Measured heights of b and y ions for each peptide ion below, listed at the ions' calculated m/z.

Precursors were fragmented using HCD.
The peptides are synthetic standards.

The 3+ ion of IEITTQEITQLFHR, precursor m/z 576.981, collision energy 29
- [175.119 190] y1
- [243.134 789] b2
- [312.178 120] y2
- [356.218 50] b3
- [401.222 30] y6^2
- [457.266 20] b4
- [457.764 10] y7^2
- [459.246 160] y3
- [522.285 30] y8^2
- [558.313 10] b5
- [572.330 130] y4
- [586.315 130] y9^2
- [636.838 290] y10^2
- [686.372 30] b6
- [687.362 579] y11^2
- [700.389 100] y5
- [743.904 999] y12^2
- [777.912 30] b13^2
- [801.437 290] y6
- [808.426 360] y13^2
- [815.415 40] b7
- [914.521 110] y7
- [1043.563 100] y8
- [1157.605 10] b10
- [1171.622 40] y9
- [1272.670 20] y10
- [1373.717 10] y11

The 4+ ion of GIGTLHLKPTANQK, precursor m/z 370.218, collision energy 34
- [147.113 260] y1
- [171.113 350] b2
- [195.111 60] y3^2
- [228.134 80] b3
- [275.171 160] y2
- [329.680 350] y6^2
- [340.206 80] b10^3
- [346.201 270] y9^3
- [383.896 50] y10^3
- [389.214 280] y3
- [393.727 80] y7^2
- [417.579 20] y11^3
- [436.586 60] y12^3
- [459.282 10] b9^2
- [460.251 420] y4
- [518.799 320] y9^2
- [561.299 519] y5
- [575.341 100] y10^2
- [658.352 999] y6
- [786.447 270] y7
- [899.531 140] y8

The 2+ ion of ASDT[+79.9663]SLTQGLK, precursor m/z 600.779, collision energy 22
- [147.113 639] y1
- [159.076 230] b2
- [260.197 130] y2
- [274.103 200] b3
- [317.218 559] y3
- [445.277 320] y4
- [521.744 280] y9^2
- [542.149 120] b5
- [546.325 999] y5
- [565.260 759] y10^2
- [655.233 130] b6
- [659.409 669] y6
- [746.441 579] y7
- [884.340 130] b8
- [927.455 170] y8
- [941.361 140] b9
- [1042.482 470] y9
- [1054.445 200] b10

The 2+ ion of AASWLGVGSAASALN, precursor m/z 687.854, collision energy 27
- [133.061 999] y1
- [143.081 50] b2
- [159.095 110] immonium W
- [230.114 100] b3
- [246.145 569] y2
- [317.182 100] y3
- [404.214 130] y4
- [416.193 110] b4
- [475.251 90] y5
- [529.277 310] b5
- [586.298 110] b6
- [685.367 290] b7
- [690.342 320] y8
- [742.388 80] b8
- [789.410 80] y9
- [829.420 110] b9
- [846.432 200] y10
- [900.457 110] b10
- [971.495 90] b11
- [1058.526 100] b12
- [1129.564 200] b13

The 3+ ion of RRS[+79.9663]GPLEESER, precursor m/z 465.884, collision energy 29
- [157.108 220] b2^2
- [175.119 619] y1
- [240.608 689] b3^2
- [269.118 310] b4^2
- [304.162 60] y2
- [313.210 50] b2
- [317.645 50] b5^2
- [374.187 280] b6^2
- [391.194 539] y3
- [430.211 120] y7^2
- [438.708 430] b7^2
- [458.722 50] y8^2
- [503.229 270] b8^2
- [520.236 789] y4
- [537.229 120] b4
- [546.745 90] b9^2
- [611.267 170] b10^2
- [620.272 190] y10^2
- [649.279 999] y5
- [762.363 300] y6
- [859.416 360] y7
- [916.437 589] y8

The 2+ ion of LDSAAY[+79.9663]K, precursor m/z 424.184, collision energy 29
- [147.113 80] y1
- [229.118 360] b2
- [316.150 20] b3
- [390.142 390] y2
- [461.180 480] y3
- [532.217 200] y4
- [619.249 999] y5
- [734.276 629] y6

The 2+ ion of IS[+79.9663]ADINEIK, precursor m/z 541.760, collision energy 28
- [147.113 380] y1
- [260.197 509] y2
- [281.090 340] b2
- [389.239 100] y3
- [467.154 80] b4
- [503.282 609] y4
- [616.366 629] y5
- [731.393 729] y6
- [802.430 859] y7
- [823.323 60] b7
- [969.429 999] y8